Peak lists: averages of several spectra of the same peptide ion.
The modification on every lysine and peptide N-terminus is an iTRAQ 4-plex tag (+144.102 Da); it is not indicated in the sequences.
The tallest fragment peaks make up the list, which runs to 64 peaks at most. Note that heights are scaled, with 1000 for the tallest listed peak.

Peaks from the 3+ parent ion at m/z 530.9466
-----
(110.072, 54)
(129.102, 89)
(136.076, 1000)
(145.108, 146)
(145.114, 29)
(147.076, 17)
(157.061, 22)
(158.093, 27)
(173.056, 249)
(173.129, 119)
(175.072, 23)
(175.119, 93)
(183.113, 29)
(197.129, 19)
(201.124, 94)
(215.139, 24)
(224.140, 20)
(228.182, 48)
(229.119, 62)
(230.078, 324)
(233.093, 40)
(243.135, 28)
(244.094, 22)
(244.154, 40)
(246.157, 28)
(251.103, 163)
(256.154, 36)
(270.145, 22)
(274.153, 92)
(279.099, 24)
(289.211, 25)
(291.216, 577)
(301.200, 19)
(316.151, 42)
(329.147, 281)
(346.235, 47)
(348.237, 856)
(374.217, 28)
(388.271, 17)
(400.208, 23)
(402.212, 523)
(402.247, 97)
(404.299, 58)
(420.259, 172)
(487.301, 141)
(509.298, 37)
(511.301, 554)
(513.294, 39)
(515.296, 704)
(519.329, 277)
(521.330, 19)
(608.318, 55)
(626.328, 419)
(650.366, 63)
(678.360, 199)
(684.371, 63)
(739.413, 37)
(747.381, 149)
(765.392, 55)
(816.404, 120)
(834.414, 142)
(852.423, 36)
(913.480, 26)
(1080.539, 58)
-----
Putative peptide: EQIYSSLDYGK - very strong, 99%
Modified residues: only the fixed ones; Theoretical neutral mass: 1589.8181 Da; Bond coverage: 10 of 10; Order not fixed by the main ion series: none
Peak labels: 136.076 = imm. Y, 145.108 = cleaved tag, 147.076 = SS-CO internal, 157.061 = SS-H2O internal, 173.129 = SL-CO internal, 175.072 = SS internal, 183.113 = SL-H2O internal, 201.124 = SL internal, 229.119 = LD internal, 233.093 = YS-H2O internal, 246.157 = a1+, 251.103 = YS internal, 256.154 = y3++, 274.153 = b1+, 279.099 = DY internal, 291.216 = y1+, 316.151 = SLD internal, 348.237 = y2+, 374.217 = a2+, 402.212 = b2+, 487.301 = a3+, 511.301 = y3+, 515.296 = b3+, 608.318 = y4-H2O+, 626.328 = y4+, 650.366 = a4+, 678.360 = b4+, 739.413 = y5+, 747.381 = b5-H2O+, 765.392 = b5+, 834.414 = b6-H2O+, 852.423 = b6+, 913.480 = y7+, 1080.539 = b8+

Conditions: Origin (species): Plasmodium falciparum. Note that fragmentation was by HCD.